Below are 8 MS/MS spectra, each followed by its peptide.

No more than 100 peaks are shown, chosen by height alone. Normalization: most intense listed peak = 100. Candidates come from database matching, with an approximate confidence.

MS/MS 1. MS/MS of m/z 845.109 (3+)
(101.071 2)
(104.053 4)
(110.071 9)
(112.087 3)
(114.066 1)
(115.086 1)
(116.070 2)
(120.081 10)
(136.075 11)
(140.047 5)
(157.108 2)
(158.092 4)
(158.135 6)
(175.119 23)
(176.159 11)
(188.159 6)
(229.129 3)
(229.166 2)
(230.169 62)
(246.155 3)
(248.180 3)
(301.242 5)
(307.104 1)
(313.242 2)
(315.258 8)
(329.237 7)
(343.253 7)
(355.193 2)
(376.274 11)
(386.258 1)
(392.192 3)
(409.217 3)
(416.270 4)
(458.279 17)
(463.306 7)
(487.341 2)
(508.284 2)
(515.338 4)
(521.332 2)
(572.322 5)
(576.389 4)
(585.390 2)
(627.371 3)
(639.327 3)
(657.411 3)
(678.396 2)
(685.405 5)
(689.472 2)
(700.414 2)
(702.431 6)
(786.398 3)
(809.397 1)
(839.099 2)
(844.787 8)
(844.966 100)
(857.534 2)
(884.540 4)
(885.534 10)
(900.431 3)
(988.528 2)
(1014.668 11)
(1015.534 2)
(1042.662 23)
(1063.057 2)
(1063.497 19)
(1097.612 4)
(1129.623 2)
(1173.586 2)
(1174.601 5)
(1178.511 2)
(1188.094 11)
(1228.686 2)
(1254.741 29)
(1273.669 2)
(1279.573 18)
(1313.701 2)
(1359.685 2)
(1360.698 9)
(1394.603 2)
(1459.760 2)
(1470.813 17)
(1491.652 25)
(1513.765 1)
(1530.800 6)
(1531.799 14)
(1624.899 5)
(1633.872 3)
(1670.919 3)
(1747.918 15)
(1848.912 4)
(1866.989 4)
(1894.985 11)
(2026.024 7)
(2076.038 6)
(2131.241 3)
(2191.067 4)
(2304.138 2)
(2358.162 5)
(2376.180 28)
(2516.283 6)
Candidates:
1) [TMT6plex]-IDNLK[TMT6plex]PDTDYNFMVYAR (confidence 99%)
Mods: a TMT 6/10/11-plex tag on the N-terminus and a TMT 6/10/11-plex tag on K5; Molecular formula: C109[13C]8H179N25[15N]2O33S; Calculated monoisotopic mass: 2532.3088 Da; Intensity explained: 52%; From protein: Neogenin/DCC (A0A0A7LUI7); Order taken from the database: none
Fragment annotation: 104.053: M immonium, 112.087: R-17 immonium, 120.081: F immonium, 136.075: Y immonium, 157.108: y1-18, 158.092: y1-17, 175.119: y1, 229.129: y2-17, 230.169: tag ion, 246.155: y2, 315.258: a1, 343.253: b1, 392.192: y3-17, 409.217: y3, 458.279: b2, 508.284: y4, 572.322: b3, 585.390: internal-NLK[TMT6plex], 639.327: y5, 657.411: a4, 678.396: b8^2, 685.405: b4, 700.414: internal-DNLK[TMT6plex], 786.398: y6, 839.099: precursor-18^3, 900.431: y7, 1014.668: a5, 1042.662: b5, 1063.057: b14^2, 1063.497: y8, 1254.741: b7, 1279.573: y10, 1394.603: y11, 1470.813: b9, 1491.652: y12, 1633.872: b10, 1747.918: b11, 1848.912: y13, 1866.989: a12, 1894.985: b12, 2026.024: b13, 2076.038: y15, 2191.067: y16

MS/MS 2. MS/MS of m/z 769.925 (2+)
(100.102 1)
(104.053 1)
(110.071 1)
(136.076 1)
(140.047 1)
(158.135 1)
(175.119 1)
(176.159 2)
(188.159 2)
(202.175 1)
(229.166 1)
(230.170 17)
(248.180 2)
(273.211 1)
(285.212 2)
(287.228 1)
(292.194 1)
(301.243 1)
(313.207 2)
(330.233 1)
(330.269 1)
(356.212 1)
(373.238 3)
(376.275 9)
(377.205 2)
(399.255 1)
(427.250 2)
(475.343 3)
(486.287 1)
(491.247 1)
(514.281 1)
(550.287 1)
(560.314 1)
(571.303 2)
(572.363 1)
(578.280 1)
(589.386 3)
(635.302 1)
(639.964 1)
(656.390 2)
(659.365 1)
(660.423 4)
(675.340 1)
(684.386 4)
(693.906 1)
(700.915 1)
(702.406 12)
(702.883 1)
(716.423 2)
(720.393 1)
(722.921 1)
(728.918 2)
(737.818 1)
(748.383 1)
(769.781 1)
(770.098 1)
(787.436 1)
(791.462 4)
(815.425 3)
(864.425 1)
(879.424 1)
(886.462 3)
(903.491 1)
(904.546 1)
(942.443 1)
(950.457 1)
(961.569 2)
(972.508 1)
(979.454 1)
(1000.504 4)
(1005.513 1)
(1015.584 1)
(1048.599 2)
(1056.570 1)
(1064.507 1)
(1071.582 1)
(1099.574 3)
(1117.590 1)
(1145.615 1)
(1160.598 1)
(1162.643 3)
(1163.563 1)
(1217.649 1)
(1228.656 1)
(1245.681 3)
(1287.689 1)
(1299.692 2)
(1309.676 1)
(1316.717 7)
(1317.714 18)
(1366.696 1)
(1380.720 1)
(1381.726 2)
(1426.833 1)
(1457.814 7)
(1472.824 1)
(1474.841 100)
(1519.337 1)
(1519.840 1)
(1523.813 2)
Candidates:
1) [TMT6plex]-M[Oxidation]NSGLMANVK[TMT6plex] (confidence 90%)
Mods: a TMT 6/10/11-plex tag on the N-terminus, oxidation on M1 and a TMT 6/10/11-plex tag on K10; Molecular formula: C59[13C]8H117N15[15N]2O19S2; Calculated monoisotopic mass: 1537.8362 Da; Intensity explained: 28%; From protein: C2 domain-containing protein (NEMVEDRAFT_v1g86315, A7RLZ1); Order taken from the database: none
Fragment annotation: 104.053: M immonium, 230.170: tag ion, 376.275: y1, 377.205: b1, 427.250: b2-64, 475.343: y2, 491.247: b2, 514.281: b3-64, 550.287: a3, 571.303: b4-64, 572.363: y3-17, 578.280: b3, 589.386: y3, 635.302: b4, 660.423: y4, 684.386: b5-64, 720.393: a5, 748.383: b5, 791.462: y5, 815.425: b6-64, 879.424: b6, 886.462: b7-64, 904.546: y6, 950.457: b7, 961.569: y7, 1000.504: b8-64, 1048.599: y8, 1064.507: b8, 1099.574: b9-64, 1145.615: y9-17, 1162.643: y9, 1163.563: b9

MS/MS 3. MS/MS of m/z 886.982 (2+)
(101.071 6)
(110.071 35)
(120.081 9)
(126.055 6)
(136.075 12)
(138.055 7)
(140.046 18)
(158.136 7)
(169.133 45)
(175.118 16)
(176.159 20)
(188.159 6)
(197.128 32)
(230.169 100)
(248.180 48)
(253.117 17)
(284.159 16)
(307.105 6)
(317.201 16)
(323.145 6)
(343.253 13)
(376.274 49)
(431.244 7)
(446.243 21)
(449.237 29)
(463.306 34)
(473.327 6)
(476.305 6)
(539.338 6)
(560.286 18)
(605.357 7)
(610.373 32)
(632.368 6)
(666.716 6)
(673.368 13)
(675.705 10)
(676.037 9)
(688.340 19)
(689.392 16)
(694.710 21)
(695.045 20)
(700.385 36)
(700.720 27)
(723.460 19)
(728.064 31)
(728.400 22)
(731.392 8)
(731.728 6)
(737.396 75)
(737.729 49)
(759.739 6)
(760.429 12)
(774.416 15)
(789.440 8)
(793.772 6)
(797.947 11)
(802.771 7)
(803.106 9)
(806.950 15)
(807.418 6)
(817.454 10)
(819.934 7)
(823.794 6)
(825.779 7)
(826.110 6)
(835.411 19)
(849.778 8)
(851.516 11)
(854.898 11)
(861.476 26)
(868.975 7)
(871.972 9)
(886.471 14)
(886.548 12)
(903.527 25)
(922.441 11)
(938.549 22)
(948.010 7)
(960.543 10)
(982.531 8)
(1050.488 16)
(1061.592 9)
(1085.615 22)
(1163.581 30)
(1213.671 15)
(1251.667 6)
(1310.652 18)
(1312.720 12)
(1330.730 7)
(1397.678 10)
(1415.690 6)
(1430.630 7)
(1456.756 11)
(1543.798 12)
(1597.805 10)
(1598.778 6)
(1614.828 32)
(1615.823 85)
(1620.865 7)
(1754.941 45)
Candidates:
1) [TMT6plex]-SNEQFSQIFSK[TMT6plex] (confidence 99%)
Mods: a TMT 6/10/11-plex tag on the N-terminus and a TMT 6/10/11-plex tag on K11; Molecular formula: C74[13C]8H127N17[15N]2O24; Calculated monoisotopic mass: 1771.9510 Da; Intensity explained: 28%; From protein: Active breakpoint cluster region-related protein (NEMVEDRAFT_v1g239294, A7RM51); Order taken from the database: none
Fragment annotation: 101.071: Q immonium, 120.081: F immonium, 230.169: tag ion, 317.201: b1, 376.274: y1, 431.244: b2, 463.306: y2, 560.286: b3, 610.373: y3, 688.340: b4, 723.460: y4, 807.418: a5, 835.411: b5, 851.516: y5, 922.441: b6, 938.549: y6, 1085.615: y7, 1163.581: b8, 1213.671: y8, 1310.652: b9, 1397.678: b10, 1456.756: y10

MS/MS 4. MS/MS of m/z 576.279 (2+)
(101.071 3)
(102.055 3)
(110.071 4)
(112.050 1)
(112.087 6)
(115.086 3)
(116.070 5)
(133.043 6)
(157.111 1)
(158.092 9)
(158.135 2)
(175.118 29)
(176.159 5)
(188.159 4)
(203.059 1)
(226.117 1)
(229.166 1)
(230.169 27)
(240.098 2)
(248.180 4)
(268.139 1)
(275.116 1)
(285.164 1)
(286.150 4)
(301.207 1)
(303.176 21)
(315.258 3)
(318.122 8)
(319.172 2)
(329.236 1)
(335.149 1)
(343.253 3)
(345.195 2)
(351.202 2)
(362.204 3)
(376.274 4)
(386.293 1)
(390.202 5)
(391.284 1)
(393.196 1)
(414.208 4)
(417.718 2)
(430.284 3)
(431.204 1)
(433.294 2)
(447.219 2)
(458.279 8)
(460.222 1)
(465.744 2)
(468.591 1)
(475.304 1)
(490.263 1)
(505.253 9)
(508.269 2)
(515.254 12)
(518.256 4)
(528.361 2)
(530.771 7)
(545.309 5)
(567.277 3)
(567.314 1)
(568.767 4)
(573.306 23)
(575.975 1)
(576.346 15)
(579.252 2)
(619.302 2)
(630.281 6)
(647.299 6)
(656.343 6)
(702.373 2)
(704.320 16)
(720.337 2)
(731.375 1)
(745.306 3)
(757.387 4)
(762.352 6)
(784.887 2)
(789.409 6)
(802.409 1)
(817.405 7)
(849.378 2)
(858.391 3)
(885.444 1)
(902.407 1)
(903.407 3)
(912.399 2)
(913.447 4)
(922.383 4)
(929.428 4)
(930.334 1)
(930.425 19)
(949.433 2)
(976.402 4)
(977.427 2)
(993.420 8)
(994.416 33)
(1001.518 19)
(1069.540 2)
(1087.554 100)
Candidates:
1) [TMT6plex]-LDDM[Oxidation]EQR (confidence 99%)
Mods: a TMT 6/10/11-plex tag on the N-terminus and oxidation on M4; Molecular formula: C43[13C]4H79N12[15N]O18S; Calculated monoisotopic mass: 1150.5491 Da; Intensity explained: 33%; From protein: Microtubule-actin cross-linking factor 1 (NEMVEDRAFT_v1g189121, A7SF35); Order taken from the database: none
Fragment annotation: 101.071: Q immonium, 102.055: E immonium, 112.087: R-17 immonium, 158.092: y1-17, 175.118: y1, 230.169: tag ion, 285.164: y2-18, 286.150: y2-17, 303.176: y2, 315.258: a1, 343.253: b1, 414.208: y3-18, 430.284: a2, 458.279: b2, 515.254: y4-64, 545.309: a3, 567.277: precursor-18^2, 573.306: b3, 579.252: y4, 630.281: y5-64, 656.343: b4-64, 720.337: b4, 745.306: y6-64, 849.378: b5, 913.447: b6-64

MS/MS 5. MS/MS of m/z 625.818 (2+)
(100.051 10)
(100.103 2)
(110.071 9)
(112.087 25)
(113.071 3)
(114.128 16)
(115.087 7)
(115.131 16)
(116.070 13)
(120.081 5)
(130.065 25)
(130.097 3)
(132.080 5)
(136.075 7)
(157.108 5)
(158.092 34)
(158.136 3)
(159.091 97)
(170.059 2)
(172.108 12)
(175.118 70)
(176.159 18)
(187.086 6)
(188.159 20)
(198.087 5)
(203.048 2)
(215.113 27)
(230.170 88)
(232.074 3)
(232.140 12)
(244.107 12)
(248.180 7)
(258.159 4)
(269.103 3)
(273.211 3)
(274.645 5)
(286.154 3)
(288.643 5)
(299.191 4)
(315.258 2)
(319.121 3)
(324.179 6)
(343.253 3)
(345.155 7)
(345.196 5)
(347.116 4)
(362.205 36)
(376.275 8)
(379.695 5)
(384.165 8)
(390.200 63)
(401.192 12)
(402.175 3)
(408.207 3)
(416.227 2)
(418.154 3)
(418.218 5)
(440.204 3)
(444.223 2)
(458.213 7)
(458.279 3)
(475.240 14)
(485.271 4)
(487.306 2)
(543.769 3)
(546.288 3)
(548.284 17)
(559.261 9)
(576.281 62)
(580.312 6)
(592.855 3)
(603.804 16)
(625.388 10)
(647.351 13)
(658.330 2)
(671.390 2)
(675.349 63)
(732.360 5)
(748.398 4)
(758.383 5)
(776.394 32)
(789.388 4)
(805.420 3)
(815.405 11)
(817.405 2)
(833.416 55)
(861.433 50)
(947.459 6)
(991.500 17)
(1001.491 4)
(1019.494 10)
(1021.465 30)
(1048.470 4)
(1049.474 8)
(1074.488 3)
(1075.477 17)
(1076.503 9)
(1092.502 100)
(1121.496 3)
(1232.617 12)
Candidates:
1) [TMT6plex]-C[Carbamidomethyl]WVTGWGR (confidence 95%)
Mods: a TMT 6/10/11-plex tag on the N-terminus and carbamidomethylation on C1; Molecular formula: C54[13C]4H84N15[15N]O13S; Calculated monoisotopic mass: 1249.6229 Da; Intensity explained: 62%; Order taken from the database: none
Fragment annotation: 112.087: R-17 immonium, 157.108: y1-18, 158.092: y1-17, 159.091: W immonium, 175.118: y1, 215.113: y2-17, 230.170: tag ion, 232.140: y2, 244.107: internal-GW, 258.159: internal-WV-28, 286.154: internal-WV, 345.155: internal-TGW, 362.205: a1, 390.200: b1, 401.192: y3-17, 402.175: internal-TGWG, 418.218: y3, 444.223: internal-WVTG, 458.213: y4-17, 475.240: y4, 548.284: a2, 559.261: y5-17, 576.281: b2, 647.351: a3, 658.330: y6-17, 675.349: b3, 748.398: a4, 758.383: b4-18, 776.394: b4, 805.420: a5, 815.405: b5-18, 833.416: b5, 861.433: y7, 991.500: a6, 1001.491: b6-18, 1019.494: b6

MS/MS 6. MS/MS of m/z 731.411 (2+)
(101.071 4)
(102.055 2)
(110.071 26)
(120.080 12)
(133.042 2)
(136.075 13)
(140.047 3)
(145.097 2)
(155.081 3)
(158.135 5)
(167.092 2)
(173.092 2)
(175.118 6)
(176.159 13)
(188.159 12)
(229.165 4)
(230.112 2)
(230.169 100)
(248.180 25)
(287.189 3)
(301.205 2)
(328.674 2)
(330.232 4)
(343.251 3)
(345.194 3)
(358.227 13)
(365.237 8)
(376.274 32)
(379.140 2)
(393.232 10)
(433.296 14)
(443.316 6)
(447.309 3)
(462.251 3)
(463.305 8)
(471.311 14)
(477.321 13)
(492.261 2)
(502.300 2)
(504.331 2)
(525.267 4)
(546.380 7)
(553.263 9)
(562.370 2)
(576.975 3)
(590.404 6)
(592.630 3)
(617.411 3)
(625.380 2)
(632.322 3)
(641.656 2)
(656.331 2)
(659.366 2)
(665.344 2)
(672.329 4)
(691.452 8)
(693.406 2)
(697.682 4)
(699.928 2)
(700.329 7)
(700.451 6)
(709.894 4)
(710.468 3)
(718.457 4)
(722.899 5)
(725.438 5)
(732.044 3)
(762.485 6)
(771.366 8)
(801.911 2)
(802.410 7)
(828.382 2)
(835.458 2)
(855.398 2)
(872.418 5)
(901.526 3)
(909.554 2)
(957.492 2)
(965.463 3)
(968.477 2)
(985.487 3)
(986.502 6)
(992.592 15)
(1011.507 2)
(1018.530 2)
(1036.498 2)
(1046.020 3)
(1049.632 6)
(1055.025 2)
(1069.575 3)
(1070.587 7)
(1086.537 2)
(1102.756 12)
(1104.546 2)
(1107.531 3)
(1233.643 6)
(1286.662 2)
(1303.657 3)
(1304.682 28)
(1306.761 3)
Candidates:
1) [TMT6plex]-YC[Carbamidomethyl]FATLTK[TMT6plex] (confidence 99%)
Mods: a TMT 6/10/11-plex tag on the N-terminus, carbamidomethylation on C2 and a TMT 6/10/11-plex tag on K8; Molecular formula: C62[13C]8H110N12[15N]2O17S; Calculated monoisotopic mass: 1460.8103 Da; Intensity explained: 40%; From protein: VPS10 domain-containing protein (NEMVEDRAFT_v1g242499, A7S315); Order taken from the database: none
Fragment annotation: 120.080: F immonium, 133.042: C(cam) immonium, 136.075: Y immonium, 230.169: tag ion, 365.237: a1, 376.274: y1, 379.140: internal-C[Carbamidomethyl]FA, 393.232: b1, 477.321: y2, 525.267: a2, 553.263: b2, 590.404: y3, 672.329: a3, 691.452: y4, 700.329: b3, 722.899: precursor-17^2, 762.485: y5, 771.366: b4, 872.418: b5, 909.554: y6, 985.487: b6, 1069.575: y7, 1086.537: b7

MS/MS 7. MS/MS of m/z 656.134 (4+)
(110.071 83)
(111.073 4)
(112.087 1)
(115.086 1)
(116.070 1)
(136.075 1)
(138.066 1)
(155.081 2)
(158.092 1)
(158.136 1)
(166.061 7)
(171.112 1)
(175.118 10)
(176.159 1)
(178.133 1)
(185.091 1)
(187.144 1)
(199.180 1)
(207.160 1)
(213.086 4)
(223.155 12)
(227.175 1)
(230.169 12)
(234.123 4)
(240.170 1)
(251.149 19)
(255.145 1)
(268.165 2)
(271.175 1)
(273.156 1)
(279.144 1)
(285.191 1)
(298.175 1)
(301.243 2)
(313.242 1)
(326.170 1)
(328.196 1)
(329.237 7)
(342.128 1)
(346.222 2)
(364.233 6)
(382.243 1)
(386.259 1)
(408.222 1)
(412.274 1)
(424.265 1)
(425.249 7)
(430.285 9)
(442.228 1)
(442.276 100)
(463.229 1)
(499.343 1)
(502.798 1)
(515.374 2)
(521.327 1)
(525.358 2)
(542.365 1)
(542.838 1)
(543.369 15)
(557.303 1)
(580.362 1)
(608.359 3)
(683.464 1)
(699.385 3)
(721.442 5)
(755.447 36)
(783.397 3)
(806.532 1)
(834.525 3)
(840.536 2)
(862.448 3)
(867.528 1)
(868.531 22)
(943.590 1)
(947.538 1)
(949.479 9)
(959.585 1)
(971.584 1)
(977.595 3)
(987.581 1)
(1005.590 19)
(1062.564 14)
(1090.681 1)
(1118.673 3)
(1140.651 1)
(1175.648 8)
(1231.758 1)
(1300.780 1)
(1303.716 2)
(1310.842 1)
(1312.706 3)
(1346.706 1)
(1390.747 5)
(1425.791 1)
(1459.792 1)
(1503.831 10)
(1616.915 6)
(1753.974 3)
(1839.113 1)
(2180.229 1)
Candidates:
1) [TMT6plex]-VTIPDIHIISYK[TMT6plex]PEDPGIR (confidence 99%)
Mods: a TMT 6/10/11-plex tag on the N-terminus and a TMT 6/10/11-plex tag on K12; Molecular formula: C115[13C]8H199N27[15N]2O33; Calculated monoisotopic mass: 2620.4994 Da; Intensity explained: 85%; From protein: Dystroglycan 1 (NEMVEDRAFT_v1g244701, A7SEJ5); Order taken from the database: P4-D5, P13-E14, P16-I18
Fragment annotation: 110.071: H immonium, 111.073: H immonium 13C, 112.087: R-17 immonium, 136.075: Y immonium, 155.081: internal-PG, 158.092: y1-17, 171.112: internal-GI, 175.118: y1, 185.091: internal-PD-28, 199.180: internal-II-28, 213.086: internal-PD, 223.155: internal-IH-28, 227.175: internal-II, 230.169: tag ion, 251.149: internal-IH, 268.165: internal-PGI, 271.175: y2-17, 301.243: a1, 326.170: internal-IPD, 328.196: y3-17, 329.237: b1, 342.128: internal-PED, 364.233: internal-IHI, 412.274: b2-18, 424.265: y4-18, 425.249: y4-17, 430.285: b2, 442.276: y4, 463.229: internal-PDIH, 515.374: a3, 521.327: internal-YK[TMT6plex], 525.358: b3-18, 543.369: b3, 557.303: y5, 608.359: internal-SYK[TMT6plex], 699.385: internal-K[TMT6plex]PED, 721.442: internal-ISYK[TMT6plex], 755.447: b5, 783.397: y7, 840.536: a6, 868.531: b6, 959.585: b13-18^2, 977.595: a7, 987.581: b7-18, 1005.590: b7, 1090.681: a8, 1118.673: b8, 1140.651: y8, 1231.758: b9, 1300.780: b10-18, 1303.716: y9, 1390.747: y10, 1503.831: y11, 1616.915: y12, 1753.974: y13, 1839.113: b12, 2180.229: b15

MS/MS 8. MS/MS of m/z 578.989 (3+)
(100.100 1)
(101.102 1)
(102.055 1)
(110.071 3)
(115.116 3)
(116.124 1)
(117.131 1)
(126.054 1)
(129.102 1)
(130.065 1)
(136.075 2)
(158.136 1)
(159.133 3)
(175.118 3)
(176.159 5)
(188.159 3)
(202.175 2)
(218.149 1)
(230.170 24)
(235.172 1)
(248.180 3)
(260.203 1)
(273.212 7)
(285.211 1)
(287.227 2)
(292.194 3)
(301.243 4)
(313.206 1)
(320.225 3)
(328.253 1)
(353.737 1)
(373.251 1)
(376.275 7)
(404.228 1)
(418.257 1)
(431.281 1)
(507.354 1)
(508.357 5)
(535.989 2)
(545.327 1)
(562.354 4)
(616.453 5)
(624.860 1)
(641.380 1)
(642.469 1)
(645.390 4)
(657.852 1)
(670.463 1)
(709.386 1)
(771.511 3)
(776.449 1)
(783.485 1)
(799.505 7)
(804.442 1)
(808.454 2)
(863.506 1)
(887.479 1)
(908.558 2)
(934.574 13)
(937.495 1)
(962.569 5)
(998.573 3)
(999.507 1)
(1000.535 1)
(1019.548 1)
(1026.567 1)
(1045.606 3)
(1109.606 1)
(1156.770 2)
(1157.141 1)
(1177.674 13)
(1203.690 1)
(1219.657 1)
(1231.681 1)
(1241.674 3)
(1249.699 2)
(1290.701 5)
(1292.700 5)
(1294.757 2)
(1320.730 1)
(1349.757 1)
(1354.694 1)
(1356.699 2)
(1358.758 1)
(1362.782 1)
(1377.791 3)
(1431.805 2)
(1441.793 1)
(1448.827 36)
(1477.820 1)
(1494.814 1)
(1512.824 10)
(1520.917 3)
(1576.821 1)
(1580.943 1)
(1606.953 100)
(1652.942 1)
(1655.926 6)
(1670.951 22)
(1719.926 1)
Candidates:
1) [TMT6plex]-M[Oxidation]K[TMT6plex]EYM[Oxidation]WK[TMT6plex] (confidence 90%)
Mods: a TMT 6/10/11-plex tag on the N-terminus, oxidation on M1, a TMT 6/10/11-plex tag on K2, oxidation on M5 and a TMT 6/10/11-plex tag on K7; Molecular formula: C71[13C]12H130N13[15N]3O19S2; Calculated monoisotopic mass: 1733.9453 Da; Intensity explained: 17%; From protein: Uncharacterized protein (NEMVEDRAFT_v1g240988, A7RVK1); Order taken from the database: K2-E3
Fragment annotation: 102.055: E immonium, 136.075: Y immonium, 230.170: tag ion, 376.275: y1, 545.327: y2-17, 562.354: y2, 645.390: y3-64, 670.463: b2-64, 709.386: y3, 799.505: b3-64, 808.454: y4-64, 863.506: b3, 937.495: y5-64, 962.569: b4-64, 998.573: a4, 1026.567: b4, 1109.606: b5-64, 1294.757: y6-64, 1358.758: y6

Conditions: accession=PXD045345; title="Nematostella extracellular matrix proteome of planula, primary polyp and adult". Sample origin: Nematostella vectensis. Proteolysis was carried out with trypsin. What were the spectra measured on? Q Exactive.